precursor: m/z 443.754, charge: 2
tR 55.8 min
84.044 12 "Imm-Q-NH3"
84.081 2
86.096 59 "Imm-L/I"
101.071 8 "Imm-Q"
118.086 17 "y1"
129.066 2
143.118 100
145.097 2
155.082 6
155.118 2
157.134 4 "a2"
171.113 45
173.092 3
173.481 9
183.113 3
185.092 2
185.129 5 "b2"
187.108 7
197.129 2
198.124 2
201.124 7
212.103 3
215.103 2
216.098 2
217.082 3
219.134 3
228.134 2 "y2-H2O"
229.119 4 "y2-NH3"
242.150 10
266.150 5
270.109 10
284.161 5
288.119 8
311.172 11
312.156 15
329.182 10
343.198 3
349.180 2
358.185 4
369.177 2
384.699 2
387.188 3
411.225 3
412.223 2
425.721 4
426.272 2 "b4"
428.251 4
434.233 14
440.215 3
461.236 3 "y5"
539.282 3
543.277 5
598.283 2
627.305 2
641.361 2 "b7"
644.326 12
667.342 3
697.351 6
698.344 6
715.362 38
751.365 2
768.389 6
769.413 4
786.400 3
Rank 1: ALLQSGAQV
Probability: 45%
Other contenders: AILQNAGTV [25%]
The fragments do not clearly separate these candidates.
Precursor neutral mass: 885.493 Da

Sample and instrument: Organism: Homo sapiens. Recorded for this sample: run type: fraction series; strain: SK-N-MC expressing HLA-A*02:01; material: cells; health: Ewing sarcoma; treatment: interferon gamma; dose: 100 IU/mL; time: 24 h; extract: HLA class I peptides (bb7.2 immunoprecipitation); fraction: 5. Protease treatment was omitted before the peptides were measured. Fragment spectra were generated by HCD and measured on Orbitrap Fusion.